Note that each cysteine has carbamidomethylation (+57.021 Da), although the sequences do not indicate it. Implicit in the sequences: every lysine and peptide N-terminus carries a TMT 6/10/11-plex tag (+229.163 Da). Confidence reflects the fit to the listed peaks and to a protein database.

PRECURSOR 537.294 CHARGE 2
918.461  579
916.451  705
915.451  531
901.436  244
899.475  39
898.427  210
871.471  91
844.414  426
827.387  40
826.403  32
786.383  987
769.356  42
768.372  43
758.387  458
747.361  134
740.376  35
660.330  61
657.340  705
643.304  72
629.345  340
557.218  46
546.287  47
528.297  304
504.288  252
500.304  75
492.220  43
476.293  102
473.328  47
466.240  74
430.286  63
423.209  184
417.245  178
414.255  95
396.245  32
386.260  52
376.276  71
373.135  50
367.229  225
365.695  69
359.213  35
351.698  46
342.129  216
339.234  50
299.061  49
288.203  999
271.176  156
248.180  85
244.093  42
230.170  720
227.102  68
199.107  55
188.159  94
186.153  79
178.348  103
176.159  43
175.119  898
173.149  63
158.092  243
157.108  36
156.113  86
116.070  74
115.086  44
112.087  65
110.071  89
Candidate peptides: {"PSNEELR": "99%"}
Modified residues: only the fixed ones
Molecular formula: C42[13C]4H77N12[15N]O16
Monoisotopic mass: 1072.5716 Da
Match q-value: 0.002
Residues whose order the peaks leave open: none
Annotation: y2+ 288.20; b5+ 786.38; y1+ 175.12; tag ion 230.17; b4+ 657.34; a5+ 758.39; a4+ 629.35; b3+ 528.30; y1-NH3+ 158.09; y3+ 417.25; y2-NH3+ 271.18; y6+ 747.36; b2+ 414.26; a6+ 871.47; a3+ 500.30; y5-NH3+ 643.30; Imm-R-NH3 112.09; y5+ 660.33; a2+ 386.26; int(NEE) 373.14; y4+ 546.29; b5-H2O+ 768.37; b5-NH3+ 769.36; int(NE) 244.09; b6+ 899.48; y1-H2O+ 157.11; b2-H2O+ 396.25

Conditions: The study's record names Homo sapiens and Mus musculus. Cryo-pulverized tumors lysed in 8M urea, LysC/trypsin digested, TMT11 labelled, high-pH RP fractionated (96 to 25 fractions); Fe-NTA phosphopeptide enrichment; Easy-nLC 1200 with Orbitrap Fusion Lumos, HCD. Sample details: material: patient-derived xenograft tumor; clinical group: ER-positive breast cancer; fraction: 05. Proteolysis: trypsin. Tandem mass spectra were obtained by HCD.